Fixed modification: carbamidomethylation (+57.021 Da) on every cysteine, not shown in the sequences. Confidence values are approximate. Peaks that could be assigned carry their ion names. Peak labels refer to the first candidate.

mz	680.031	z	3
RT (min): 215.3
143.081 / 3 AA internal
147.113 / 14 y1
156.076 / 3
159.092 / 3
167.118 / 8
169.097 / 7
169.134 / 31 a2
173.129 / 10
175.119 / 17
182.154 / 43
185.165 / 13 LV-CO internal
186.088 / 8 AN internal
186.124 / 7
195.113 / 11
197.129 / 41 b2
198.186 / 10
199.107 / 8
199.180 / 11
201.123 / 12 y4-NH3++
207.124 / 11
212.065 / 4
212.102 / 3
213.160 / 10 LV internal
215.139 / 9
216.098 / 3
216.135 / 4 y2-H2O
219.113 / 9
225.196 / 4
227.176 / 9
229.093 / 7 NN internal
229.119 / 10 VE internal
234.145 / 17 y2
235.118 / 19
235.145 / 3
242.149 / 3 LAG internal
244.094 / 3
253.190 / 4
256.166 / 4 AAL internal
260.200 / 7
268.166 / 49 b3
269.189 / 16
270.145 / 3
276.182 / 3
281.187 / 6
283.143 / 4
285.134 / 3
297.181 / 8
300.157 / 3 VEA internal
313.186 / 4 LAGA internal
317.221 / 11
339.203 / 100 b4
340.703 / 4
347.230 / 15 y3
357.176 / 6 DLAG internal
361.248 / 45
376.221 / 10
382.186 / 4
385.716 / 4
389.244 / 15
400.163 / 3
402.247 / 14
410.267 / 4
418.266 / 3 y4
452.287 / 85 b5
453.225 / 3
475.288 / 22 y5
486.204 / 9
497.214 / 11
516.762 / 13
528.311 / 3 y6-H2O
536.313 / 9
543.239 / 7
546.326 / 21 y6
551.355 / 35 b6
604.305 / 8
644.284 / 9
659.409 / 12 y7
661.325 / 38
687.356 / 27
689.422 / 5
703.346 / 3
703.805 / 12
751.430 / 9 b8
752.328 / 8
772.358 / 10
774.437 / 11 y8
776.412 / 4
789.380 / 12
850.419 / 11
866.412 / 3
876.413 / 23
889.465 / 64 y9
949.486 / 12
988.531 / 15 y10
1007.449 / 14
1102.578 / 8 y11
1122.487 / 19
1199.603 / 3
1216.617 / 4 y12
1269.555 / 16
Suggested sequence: [+26.0157]-VAAALVEAANNVDDLAGALSK - 90%
PTMs: an acetaldehyde adduct on the N-terminus; Monoisotopic mass: 2037.0742 Da; Backbone bonds with an ion: 18 of 20; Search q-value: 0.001; Precursor neutral mass: 2037.071 Da; Residues whose order the peaks leave open: V1-A2, E7-A8

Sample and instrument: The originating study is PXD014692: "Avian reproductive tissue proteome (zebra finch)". Taxon: Taeniopygia guttata. Conditions of this sample: run type: fraction series; extract: RIPA buffer protein extract, SDS-PAGE in-gel tryptic digest. The peptides come from proteins digested with trypsin. Fragmentation was carried out by HCD, with Q Exactive as the instrument.